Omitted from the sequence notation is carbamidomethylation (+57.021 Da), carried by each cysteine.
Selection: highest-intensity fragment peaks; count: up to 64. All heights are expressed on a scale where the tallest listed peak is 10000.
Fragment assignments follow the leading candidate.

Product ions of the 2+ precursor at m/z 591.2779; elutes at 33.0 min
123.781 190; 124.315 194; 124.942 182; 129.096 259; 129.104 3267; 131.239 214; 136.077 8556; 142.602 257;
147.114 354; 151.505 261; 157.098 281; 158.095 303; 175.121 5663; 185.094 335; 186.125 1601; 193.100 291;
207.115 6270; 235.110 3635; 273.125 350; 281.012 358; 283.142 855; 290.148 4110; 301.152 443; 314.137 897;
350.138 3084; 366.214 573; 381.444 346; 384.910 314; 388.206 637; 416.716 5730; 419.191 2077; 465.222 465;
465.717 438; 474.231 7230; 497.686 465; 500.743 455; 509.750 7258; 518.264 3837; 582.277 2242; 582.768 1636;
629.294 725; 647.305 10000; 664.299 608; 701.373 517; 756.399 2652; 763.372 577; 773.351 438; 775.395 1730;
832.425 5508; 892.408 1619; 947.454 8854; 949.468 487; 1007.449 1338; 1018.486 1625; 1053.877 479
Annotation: 647.31 [y5+], 947.45 [y8+], 136.08 [imm(Y)], 509.75 [y9++], 474.23 [y8++], 207.12 [a2+], 416.72 [y7++], 175.12 [y1+], 832.43 [y7+], 290.15 [y2+], 518.26 [y4+], 235.11 [b2+], 350.14 [b3+], 582.28 [precursor-H2O++], 419.19 [y3+], 775.40 [y6+], 582.77 [precursor-NH3++], 1018.49 [y9+], 892.41 [b8+], 186.13 [int(GK)], 1007.45 [b9+], 629.29 [y5-H2O+], 388.21 [y6++], 664.30 [b6+], 763.37 [b7+], 465.22 [y8-H2O++], 500.74 [y9-H2O++], 301.15 [int(DGK)], 465.72 [y8-NH3++], 273.13 [y2-NH3+], 158.10 [y1-NH3+]
Assignment: YADGKEVEDR
ID confidence: very high, 99%
Other possibilities: none
PTMs: none | Elemental formula: C49H76N14O20 | Mass error: +4.4 ppm

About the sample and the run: Species: Homo sapiens. Fragmentation type: HCD.